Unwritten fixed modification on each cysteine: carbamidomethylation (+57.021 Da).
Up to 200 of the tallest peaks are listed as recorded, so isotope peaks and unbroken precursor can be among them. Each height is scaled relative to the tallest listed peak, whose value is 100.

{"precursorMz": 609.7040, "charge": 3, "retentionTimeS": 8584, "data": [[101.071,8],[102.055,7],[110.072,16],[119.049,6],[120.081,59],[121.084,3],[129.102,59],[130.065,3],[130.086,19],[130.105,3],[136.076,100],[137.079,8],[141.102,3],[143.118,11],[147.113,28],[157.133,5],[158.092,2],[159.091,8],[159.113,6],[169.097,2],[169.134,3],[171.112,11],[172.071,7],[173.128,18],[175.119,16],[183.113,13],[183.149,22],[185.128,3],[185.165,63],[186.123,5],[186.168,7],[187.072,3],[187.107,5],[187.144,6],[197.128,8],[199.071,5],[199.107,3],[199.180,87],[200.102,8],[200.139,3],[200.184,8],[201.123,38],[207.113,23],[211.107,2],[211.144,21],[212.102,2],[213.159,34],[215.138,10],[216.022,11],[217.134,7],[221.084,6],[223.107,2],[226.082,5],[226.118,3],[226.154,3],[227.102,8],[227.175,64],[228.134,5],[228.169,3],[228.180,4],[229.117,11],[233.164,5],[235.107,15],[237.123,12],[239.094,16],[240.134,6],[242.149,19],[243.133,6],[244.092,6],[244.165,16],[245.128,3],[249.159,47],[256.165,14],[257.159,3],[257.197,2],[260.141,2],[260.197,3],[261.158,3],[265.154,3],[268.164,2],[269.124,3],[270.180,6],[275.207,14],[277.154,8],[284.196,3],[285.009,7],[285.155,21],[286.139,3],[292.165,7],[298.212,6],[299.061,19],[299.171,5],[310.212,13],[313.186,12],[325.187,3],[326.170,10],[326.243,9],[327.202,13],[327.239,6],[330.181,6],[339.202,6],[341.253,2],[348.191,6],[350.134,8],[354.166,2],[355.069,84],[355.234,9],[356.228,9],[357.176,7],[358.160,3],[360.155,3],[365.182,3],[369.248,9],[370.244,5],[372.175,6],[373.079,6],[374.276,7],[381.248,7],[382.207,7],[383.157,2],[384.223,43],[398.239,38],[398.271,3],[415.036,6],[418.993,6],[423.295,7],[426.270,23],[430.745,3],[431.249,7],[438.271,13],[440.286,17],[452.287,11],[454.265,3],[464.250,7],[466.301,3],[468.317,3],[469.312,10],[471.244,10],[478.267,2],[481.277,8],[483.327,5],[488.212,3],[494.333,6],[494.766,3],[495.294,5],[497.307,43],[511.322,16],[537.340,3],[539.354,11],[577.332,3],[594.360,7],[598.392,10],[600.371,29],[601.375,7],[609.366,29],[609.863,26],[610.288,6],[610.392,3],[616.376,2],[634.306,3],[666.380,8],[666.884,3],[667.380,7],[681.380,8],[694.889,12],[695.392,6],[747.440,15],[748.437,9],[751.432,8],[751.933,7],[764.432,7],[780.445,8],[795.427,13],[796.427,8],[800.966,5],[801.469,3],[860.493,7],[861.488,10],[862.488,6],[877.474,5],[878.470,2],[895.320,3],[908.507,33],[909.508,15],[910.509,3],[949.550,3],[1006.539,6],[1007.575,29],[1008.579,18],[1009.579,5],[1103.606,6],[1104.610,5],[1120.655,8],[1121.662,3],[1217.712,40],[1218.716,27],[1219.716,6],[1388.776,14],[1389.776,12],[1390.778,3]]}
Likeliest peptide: LIVIGNPLVLEEVYKK
Assignment confidence: 99%
Share of listed intensity explained: 37%
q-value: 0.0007
Observed mass: 1826.090 Da
Ion assignments:
  102.055 imm(E)
  129.102 y1-H2O
  130.086 y1-NH3
  130.105 y1-H2O iso1
  136.076 imm(Y)
  137.079 imm(Y) iso1
  147.113 y1
  199.180 a2
  200.184 a2 iso1
  227.175 b2
  228.180 b2 iso1
  257.197 y2-H2O
  269.124 internal-GNP
  270.180 internal-VIG
  275.207 y2
  285.155 internal-IGN
  310.212 internal-PLV
  325.187 internal-NPL
  326.243 b3
  354.166 internal-LEE-H2O
  358.160 internal-EEV
  372.175 internal-LEE
  382.207 internal-IGNP
  384.223 internal-VIGN
  423.295 internal-PLVL
  438.271 y3
  471.244 internal-VLEE
  537.340 y4
  666.380 y5
  667.380 y5 iso1
  681.380 internal-PLVLEE
  694.889 y12++
  695.392 y12++ iso1
  751.432 y13++
  751.933 y13++ iso1
  795.427 y6
  796.427 y6 iso1
  800.966 y14++
  801.469 y14++ iso1
  908.507 y7
  909.508 y7 iso1
  910.509 y7 iso2
  1007.575 y8
  1008.579 y8 iso1
  1009.579 y8 iso2
  1120.655 y9
  1121.662 y9 iso1
  1217.712 y10
  1218.716 y10 iso1
  1219.716 y10 iso2
  1388.776 y12
  1389.776 y12 iso1
  1390.778 y12 iso2

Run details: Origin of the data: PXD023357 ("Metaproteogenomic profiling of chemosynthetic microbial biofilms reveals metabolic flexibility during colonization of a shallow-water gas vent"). Enzyme: trypsin.